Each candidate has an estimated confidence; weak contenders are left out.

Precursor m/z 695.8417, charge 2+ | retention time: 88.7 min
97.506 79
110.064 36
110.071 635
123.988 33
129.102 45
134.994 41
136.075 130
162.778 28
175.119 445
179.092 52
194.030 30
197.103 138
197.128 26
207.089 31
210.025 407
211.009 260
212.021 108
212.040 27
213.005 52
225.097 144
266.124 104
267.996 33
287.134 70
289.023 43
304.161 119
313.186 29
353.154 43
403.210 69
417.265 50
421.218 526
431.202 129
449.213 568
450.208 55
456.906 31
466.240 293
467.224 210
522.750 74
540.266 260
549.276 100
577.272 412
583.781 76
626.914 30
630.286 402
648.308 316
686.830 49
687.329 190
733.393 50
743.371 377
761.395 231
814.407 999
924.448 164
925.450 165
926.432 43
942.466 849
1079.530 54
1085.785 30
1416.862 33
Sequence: (pyro)-QLSHQALYYER 0.99
Modified residues: cyclisation to pyroglutamate on the N-terminus
Formula: C63H91N17O19
Precursor mass error: +0.8 ppm
Intensity explained: 83%
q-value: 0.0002
Ions assigned:
110.071 → imm. H
136.075 → imm. Y
175.119 → y1
197.103 → internal-SH-28
197.128 → a2
225.097 → internal-SH
266.124 → internal-HQ
287.134 → y2-17
304.161 → y2
313.186 → internal-QAL
353.154 → internal-SHQ
421.218 → a4
431.202 → b4-18
449.213 → b4
466.240 → internal-LSHQ
467.224 → y3
540.266 → y8^2
549.276 → a5
577.272 → b5
583.781 → y9^2
630.286 → y4
648.308 → b6
686.830 → precursor-18^2
687.329 → precursor-17^2
733.393 → a7
743.371 → y5
761.395 → b7
814.407 → y6
924.448 → b8
925.450 → b8+i
942.466 → y7
1079.530 → y8

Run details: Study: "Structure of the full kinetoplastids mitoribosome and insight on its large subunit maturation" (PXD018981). Species in the dataset: Leishmania tarentolae and Trypanosoma cruzi cruzi. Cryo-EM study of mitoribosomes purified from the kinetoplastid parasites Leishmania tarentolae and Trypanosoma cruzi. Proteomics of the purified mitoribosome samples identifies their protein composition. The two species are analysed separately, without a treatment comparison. Peptides were generated by digestion with trypsin. Tandem mass spectra were obtained on Q Exactive.